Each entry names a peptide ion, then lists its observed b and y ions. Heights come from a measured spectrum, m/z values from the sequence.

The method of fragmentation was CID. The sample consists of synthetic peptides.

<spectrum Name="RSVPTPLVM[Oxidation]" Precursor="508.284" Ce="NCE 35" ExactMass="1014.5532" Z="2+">
<mz_array>166.053 244.140 265.122 319.685 343.209 376.227 378.206 425.761 440.262 475.258 541.309 576.306 673.359 751.446 772.427 850.515</mz_array>
<intensity_array>300 20 360 30 460 100 20 270 20 679 709 20 290 549 10 999</intensity_array>
<ion>"y_1" "b_2" "y_2" "b_6++" "b_3" "b_7++" "y_3" "b_8++" "b_4" "y_4" "b_5" "y_5" "y_6" "b_7" "y_7" "b_8"</ion>
</spectrum>

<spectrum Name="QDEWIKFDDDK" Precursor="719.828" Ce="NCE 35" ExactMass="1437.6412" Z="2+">
<mz_array>244.093 262.140 320.135 373.135 377.167 400.701 474.235 492.194 531.748 559.215 589.262 598.285 639.262 646.775 655.799 672.299 767.357 800.394 880.441 947.462 1062.489 1066.520 1177.516 1195.563 1292.543 1310.590</mz_array>
<intensity_array>70 500 20 80 380 20 50 340 30 70 40 30 999 250 220 60 10 460 50 230 480 20 709 20 390 549</intensity_array>
<ion>"b_2" "y_2" "y_5++" "b_3" "y_3" "b_6++" "b_7++" "y_4" "b_8++" "b_4" "b_9++" "y_9++" "y_5" "b_10++" "y_10++" "b_5" "y_6" "b_6" "y_7" "b_7" "b_8" "y_8" "b_9" "y_9" "b_10" "y_10"</ion>
</spectrum>

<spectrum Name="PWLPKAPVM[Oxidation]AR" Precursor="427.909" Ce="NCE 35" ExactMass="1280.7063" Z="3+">
<mz_array>175.119 197.099 246.156 284.139 295.160 311.689 330.679 347.208 393.191 394.726 395.734 397.223 443.252 445.268 492.260 494.276 499.794 589.313 592.834 622.371 660.350 693.408 788.445 885.497</mz_array>
<intensity_array>30 40 20 579 969 80 500 220 140 180 60 340 999 20 100 50 919 450 480 120 200 170 20 20</intensity_array>
<ion>"y_1" "y_3++" "y_2" "b_2" "y_5++" "b_5++" "y_6++" "b_6++" "y_3" "y_7++" "b_7++" "b_3" "y_8++" "b_8++" "y_4" "b_4" "y_9++" "y_5" "y_10++" "b_5" "y_6" "b_6" "y_7" "y_8"</ion>
</spectrum>

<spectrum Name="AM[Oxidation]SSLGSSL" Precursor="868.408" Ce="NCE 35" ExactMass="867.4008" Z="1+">
<mz_array>306.166 363.187 393.144 476.271 506.228 563.304 650.336 737.313 797.371</mz_array>
<intensity_array>30 40 40 290 310 310 999 559 80</intensity_array>
<ion>"y_3" "y_4" "b_4" "y_5" "b_5" "y_6" "y_7" "b_8" "y_8"</ion>
</spectrum>

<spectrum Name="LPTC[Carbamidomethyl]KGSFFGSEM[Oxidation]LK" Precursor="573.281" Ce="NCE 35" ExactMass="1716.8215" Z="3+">
<mz_array>211.144 312.192 340.668 414.202 446.223 487.736 519.758 531.252 536.275 548.268 559.763 623.307 656.306 657.339 680.328 703.826 729.823 744.371 754.350 786.365 802.876 827.397 891.439</mz_array>
<intensity_array>30 10 10 70 20 40 70 20 999 20 20 60 10 10 250 60 10 30 230 20 360 80 30</intensity_array>
<ion>"b_2" "b_3" "y_6++" "y_7++" "b_8++" "y_8++" "b_9++" "y_9++" "y_4" "b_10++" "y_10++" "y_5" "b_12++" "b_6" "y_6" "y_12++" "b_13++" "b_7" "y_13++" "b_14++" "y_14++" "y_7" "b_8"</ion>
</spectrum>

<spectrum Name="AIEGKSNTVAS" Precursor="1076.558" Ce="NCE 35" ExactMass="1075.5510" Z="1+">
<mz_array>371.193 499.287 586.320 700.362 706.373 763.394 801.410 892.437 900.479 971.516</mz_array>
<intensity_array>10 120 100 100 40 200 180 150 999 829</intensity_array>
<ion>"b_4" "b_5" "b_6" "b_7" "y_7" "y_8" "b_8" "y_9" "b_9" "b_10"</ion>
</spectrum>